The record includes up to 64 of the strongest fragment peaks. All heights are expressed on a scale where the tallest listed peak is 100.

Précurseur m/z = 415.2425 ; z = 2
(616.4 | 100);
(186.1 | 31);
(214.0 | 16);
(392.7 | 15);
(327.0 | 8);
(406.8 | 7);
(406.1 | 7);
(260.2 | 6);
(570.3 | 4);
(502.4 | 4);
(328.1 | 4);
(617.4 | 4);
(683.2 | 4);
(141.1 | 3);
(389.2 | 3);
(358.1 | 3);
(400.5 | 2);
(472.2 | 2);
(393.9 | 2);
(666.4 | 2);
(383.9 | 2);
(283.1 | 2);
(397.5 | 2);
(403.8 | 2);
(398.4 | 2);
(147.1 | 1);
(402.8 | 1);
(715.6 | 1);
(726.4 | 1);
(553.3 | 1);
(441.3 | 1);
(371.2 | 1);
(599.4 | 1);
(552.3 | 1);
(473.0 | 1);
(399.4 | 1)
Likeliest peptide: [Carbamidomethyl]-GVNLEIK
How sure: 0.80
Runners-up: something unlisted, 0.20
Precursor neutral mass: 828.470 Da
Matched peaks: 186.1 [a2]; 214.0 [b2]; 260.2 [y2]; 328.1 [b3]; 389.2 [y3]; 406.1 [prec-18(2+)]; 502.4 [y4]; 570.3 [b5]; 616.4 [y5]; 617.4 [y5 13C]; 683.2 [b6]

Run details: The sample originates from Bacillus subtilis subsp. subtilis str. 168. Conditions of this sample: strain: 168 trp+; material: cells; extract: Lys-C digest; method: LTQ Orbitrap Elite, CID. Tandem mass spectra were obtained by CID. Low-resolution MS/MS; allow 0.5 m/z on fragment masses.